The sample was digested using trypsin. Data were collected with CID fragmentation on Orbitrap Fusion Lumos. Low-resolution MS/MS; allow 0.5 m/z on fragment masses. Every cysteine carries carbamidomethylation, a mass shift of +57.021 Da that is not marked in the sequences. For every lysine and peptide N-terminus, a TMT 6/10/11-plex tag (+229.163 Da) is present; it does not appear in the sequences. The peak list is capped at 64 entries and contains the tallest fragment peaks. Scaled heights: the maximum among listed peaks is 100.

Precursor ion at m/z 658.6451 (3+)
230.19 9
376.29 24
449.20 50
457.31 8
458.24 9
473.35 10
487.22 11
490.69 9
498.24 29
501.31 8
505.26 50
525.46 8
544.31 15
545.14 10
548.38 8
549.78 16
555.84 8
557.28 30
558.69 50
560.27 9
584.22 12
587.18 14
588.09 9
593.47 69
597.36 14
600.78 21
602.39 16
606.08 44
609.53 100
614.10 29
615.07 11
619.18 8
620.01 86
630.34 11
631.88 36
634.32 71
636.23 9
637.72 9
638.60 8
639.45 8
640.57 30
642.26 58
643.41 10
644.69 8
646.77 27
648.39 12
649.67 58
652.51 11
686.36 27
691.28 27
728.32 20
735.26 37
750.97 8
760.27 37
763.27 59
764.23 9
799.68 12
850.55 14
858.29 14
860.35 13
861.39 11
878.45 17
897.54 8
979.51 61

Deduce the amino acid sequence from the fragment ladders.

Charge 3+ and m/z 658.6451 put the neutral mass of the precursor at 1972.913 Da.

We read the y series from the C-terminus, starting from water plus a proton (19.018):
y1 376.29: +357.27 = K(+229.16)
y2 505.26: +128.97 = E
y3 620.01: +114.75 = D
y4 691.28: +71.27 = A
y ion 858.29: +167.01 = an unresolved gap
What remains between the final y ion and the whole peptide (MH+)? 1115.63 = an unresolved gap

The b series goes from the N-terminus, and its starting value is a proton (1.007):
b ion 501.31: +500.30 = a gap that may be D + R, after taking off the terminal +229.16 (this step gives no order)
b ion 648.39: +147.08 = F
b ion 763.27: +114.88 = D
b ion 850.55: +87.28 = S
b ion 979.51: +128.96 = E

Joining the ladders at b 979.51 and y 858.29: 137.13 = H

These singly charged ions give only part of the sequence: (500.30 Da)FDSEH(167.01 Da)ADEK.

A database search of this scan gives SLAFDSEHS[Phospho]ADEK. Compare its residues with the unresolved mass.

500.30 Da is [TMT6plex]-SLA, whose residues add up to 500.316.
167.01 Da is S[Phospho], whose residues add up to 166.998.
The whole peptide comes to 1972.918 Da, against 1972.913 measured.

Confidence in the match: very high, 99%
Annotated peaks:
- 620.01: y3
- 593.47: b9-H3PO4^2
- 979.51: b7
- 763.27: b5
- 642.26: b9^2
- 449.20: y6-H3PO4^2
- 505.26: y2
- 558.69: b8^2
- 606.08: y8^2
- 760.27: y5-H3PO4
- 735.26: b11^2
- 557.28: y8-H3PO4^2
- 498.24: y6^2
- 686.36: b11-H3PO4^2
- 691.28: y4
- 376.29: y1
- 549.78: b8-H2O^2
- 858.29: y5
- 850.55: b6
- 648.39: b4
- 799.68: b12^2
- 630.34: b4-H2O
- 487.22: y2-H2O
- 473.35: a3
- 764.23: b5 M+1
- 750.97: b12-H3PO4^2
- 501.31: b3
- 897.54: y6-H3PO4